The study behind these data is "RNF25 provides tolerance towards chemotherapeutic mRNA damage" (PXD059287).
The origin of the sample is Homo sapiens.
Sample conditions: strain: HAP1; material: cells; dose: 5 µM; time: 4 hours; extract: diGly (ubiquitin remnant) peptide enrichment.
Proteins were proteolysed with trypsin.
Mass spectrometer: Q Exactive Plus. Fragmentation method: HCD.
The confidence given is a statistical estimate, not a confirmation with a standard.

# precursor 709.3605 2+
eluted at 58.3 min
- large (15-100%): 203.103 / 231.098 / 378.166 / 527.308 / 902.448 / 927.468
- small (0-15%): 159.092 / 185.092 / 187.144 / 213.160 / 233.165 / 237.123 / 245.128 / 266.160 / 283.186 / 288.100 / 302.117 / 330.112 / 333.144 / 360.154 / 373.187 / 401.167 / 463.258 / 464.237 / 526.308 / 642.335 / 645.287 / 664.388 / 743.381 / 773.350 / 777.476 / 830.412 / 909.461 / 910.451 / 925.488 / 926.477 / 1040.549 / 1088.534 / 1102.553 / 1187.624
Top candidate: TEFIPSTDPFQK[Label:13C(6)15N(2)]
ID confidence: 99%
Modifications: a heavy SILAC label on K12
Elemental formula: C59[13C]6H96N12[15N]2O21
Precursor error: +3.4 ppm
Cleavages seen: 8 of 11
Source protein: Coiled-coil domain-containing protein 134 (CCDC134, Q9H6E4)
Species: Homo sapiens
Identified fragments: int(PS) = 185.092, a2 = 203.103, b2 = 231.098, int(PF) = 245.128, y2-NH3 = 266.160, y2 = 283.186, b3-H2O = 360.154, int(PFQ) = 373.187, b3 = 378.166, int(PSTD) = 401.167, y8++ = 464.237, y4 = 527.308, y5 = 642.335, int(PSTDPF) = 645.287, y6 = 743.381, y7 = 830.412, y8-H2O = 909.461, y8 = 927.468, y9 = 1040.549, y10 = 1187.624